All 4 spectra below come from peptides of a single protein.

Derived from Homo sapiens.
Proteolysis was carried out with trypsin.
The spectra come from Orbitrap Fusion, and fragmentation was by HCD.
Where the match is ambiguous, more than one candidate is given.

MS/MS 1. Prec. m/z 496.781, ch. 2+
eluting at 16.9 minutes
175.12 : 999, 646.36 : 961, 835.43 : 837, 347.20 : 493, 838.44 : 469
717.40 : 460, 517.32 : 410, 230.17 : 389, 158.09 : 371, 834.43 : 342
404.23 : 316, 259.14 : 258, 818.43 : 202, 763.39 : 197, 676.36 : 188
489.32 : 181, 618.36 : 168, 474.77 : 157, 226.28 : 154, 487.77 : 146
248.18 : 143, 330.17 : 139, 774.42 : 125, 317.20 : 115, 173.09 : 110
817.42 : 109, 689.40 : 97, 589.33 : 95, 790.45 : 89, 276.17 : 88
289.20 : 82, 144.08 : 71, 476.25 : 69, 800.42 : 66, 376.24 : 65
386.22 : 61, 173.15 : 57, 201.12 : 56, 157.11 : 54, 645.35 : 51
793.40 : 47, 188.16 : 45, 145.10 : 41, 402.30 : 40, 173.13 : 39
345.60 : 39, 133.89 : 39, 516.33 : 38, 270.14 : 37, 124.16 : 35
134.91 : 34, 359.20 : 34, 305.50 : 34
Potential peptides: {"(+229.16)-SSLEATR": 0.99}
Assignments: 145.10 [internal AT-CO] | 157.11 [y1-H2O] | 158.09 [y1-NH3] | 173.09 [internal AT] | 173.13 [internal SL-CO] | 175.12 [y1] | 201.12 [internal SL] | 230.17 [cleaved tag] | 259.14 [y2-NH3] | 276.17 [y2] | 289.20 [a1] | 317.20 [b1] | 330.17 [y3-NH3] | 347.20 [y3] | 376.24 [a2] | 386.22 [b2-H2O] | 404.23 [b2] | 476.25 [y4] | 487.77 [precursor-H2O++] | 489.32 [a3] | 517.32 [b3] | 589.33 [y5] | 646.36 [b4] | 676.36 [y6] | 689.40 [a5] | 717.40 [b5]

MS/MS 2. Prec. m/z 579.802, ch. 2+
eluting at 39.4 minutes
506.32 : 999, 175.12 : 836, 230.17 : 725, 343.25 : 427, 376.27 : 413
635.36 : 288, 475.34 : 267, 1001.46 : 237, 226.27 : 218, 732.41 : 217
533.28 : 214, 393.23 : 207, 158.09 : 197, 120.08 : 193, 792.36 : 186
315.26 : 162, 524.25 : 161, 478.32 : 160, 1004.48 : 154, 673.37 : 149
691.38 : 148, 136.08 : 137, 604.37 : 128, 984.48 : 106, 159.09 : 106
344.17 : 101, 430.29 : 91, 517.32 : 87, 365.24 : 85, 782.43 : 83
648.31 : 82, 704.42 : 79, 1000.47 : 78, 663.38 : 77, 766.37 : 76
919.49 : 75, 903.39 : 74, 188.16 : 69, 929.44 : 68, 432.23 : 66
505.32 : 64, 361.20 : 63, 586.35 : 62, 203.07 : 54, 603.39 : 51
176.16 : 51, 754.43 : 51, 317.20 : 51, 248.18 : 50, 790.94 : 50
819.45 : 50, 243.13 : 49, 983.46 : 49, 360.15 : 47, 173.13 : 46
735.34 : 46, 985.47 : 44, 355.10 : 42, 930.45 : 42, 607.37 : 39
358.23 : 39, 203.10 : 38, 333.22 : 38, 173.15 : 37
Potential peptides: {"(+229.16)-YLEFSDR": 0.90}
Assignments: 120.08 [immonium F] | 136.08 [immonium Y] | 158.09 [y1-NH3] | 175.12 [y1] | 230.17 [cleaved tag] | 360.15 [y3-NH3] | 365.24 [a1] | 393.23 [b1] | 478.32 [a2] | 506.32 [b2] | 524.25 [y4] | 607.37 [a3] | 635.36 [b3] | 766.37 [y6] | 782.43 [b4] | 984.48 [b6]

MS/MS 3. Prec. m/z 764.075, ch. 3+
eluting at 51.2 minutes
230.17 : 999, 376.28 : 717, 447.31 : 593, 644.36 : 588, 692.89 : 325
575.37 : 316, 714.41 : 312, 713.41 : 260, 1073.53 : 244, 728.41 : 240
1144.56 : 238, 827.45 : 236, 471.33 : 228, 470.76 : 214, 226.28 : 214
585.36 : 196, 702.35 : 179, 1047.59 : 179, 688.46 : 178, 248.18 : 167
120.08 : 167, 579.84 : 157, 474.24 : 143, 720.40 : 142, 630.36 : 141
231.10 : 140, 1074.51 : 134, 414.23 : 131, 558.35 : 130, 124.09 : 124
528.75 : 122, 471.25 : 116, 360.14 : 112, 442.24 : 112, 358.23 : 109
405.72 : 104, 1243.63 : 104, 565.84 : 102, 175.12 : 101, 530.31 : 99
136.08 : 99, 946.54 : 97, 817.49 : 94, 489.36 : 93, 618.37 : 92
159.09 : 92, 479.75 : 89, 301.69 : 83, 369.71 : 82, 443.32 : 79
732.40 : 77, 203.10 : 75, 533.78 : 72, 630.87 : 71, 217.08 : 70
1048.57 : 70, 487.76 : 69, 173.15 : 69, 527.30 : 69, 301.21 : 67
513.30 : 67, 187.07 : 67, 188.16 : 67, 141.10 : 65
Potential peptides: {"(+229.16)-AGINQNMDAVTEELQAK(+229.16)": 0.99}
Assignments: 230.17 [cleaved tag] | 301.21 [b1] | 358.23 [b2] | 360.14 [internal TEE] | 376.28 [y1] | 443.32 [a3] | 447.31 [y2] | 558.35 [y3-NH3] | 575.37 [y3] | 585.36 [b4] | 688.46 [y4] | 713.41 [b5] | 817.49 [y5] | 827.45 [b6] | 946.54 [y6] | 1047.59 [y7] | 1073.53 [b8] | 1144.56 [b9] | 1243.63 [b10]

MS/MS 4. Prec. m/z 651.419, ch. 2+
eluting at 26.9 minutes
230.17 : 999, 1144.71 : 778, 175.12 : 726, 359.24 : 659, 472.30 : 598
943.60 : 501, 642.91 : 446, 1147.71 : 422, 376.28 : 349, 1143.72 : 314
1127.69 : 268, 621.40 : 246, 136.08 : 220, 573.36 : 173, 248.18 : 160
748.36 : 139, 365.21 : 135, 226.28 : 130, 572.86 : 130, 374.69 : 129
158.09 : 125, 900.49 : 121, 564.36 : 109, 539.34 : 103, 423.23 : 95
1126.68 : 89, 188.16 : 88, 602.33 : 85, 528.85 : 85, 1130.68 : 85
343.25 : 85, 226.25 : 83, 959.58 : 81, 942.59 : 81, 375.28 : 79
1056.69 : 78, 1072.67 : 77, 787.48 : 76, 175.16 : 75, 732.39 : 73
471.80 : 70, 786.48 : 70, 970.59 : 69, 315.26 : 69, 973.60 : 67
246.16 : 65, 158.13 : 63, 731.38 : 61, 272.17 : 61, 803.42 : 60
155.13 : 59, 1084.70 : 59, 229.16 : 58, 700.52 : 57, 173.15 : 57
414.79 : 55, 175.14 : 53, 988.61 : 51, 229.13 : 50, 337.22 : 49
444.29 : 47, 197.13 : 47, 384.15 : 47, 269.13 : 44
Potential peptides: {"(+229.16)-LK(+229.16)QDIAR": 0.90}
Assignments: 158.09 [y1-NH3] | 175.12 [y1] | 229.13 [y2-NH3] | 230.17 [cleaved tag] | 246.16 [y2] | 315.26 [a1] | 343.25 [b1] | 359.24 [y3] | 472.30 [b4++] | 528.85 [b5++] | 564.36 [b6++] | 602.33 [y5] | 642.91 [precursor-NH3++] | 700.52 [b2] | 943.60 [b4] | 959.58 [y6] | 1056.69 [b5]

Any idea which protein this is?
Microtubule-actin cross-linking factor 1, isoforms 1/2/3/4/5 (MACF1, Q9UPN3).